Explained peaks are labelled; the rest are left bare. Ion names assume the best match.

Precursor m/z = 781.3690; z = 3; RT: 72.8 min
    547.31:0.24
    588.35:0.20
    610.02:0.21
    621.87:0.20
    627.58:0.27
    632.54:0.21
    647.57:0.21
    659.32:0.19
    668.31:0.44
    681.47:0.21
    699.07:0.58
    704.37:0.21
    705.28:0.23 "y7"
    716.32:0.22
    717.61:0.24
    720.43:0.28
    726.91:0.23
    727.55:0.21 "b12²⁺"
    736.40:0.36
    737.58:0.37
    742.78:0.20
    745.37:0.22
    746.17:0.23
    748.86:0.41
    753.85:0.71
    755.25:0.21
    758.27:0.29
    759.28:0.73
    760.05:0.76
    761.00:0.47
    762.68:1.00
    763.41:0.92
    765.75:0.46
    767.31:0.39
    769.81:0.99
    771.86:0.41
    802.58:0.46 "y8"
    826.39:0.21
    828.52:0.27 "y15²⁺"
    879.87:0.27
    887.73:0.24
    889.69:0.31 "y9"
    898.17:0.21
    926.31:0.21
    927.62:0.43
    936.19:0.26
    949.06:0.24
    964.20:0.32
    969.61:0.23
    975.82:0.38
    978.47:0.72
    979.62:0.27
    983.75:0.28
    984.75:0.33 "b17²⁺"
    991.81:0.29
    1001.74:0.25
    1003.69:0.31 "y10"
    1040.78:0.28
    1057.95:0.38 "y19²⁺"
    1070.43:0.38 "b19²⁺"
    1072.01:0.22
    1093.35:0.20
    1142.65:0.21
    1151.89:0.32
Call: EVLESEEFN[Deamidated]NFNSPLAM[Oxidation]GLGK (prob. 20%); or EVLESEEFNN[Deamidated]FNSPLAM[Oxidation]GLGK (prob. 15%)
The fragments leave the site open.

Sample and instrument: Sample species: Clostridioides difficile 050-P50-2011. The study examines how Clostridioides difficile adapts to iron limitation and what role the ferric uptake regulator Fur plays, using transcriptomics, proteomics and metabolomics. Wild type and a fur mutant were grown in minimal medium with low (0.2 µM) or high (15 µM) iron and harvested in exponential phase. The sample: material: cells (cytoplasmic proteome); genotype: wild type; treatment: high iron; dose: 15 µM iron; time: exponential growth phase; medium: Clostridium difficile minimal medium (CDMM). The protease used was trypsin. Tandem mass spectra were obtained on LTQ Orbitrap Elite by means of CID fragmentation. Expect fragment mass errors of up to 0.5 m/z.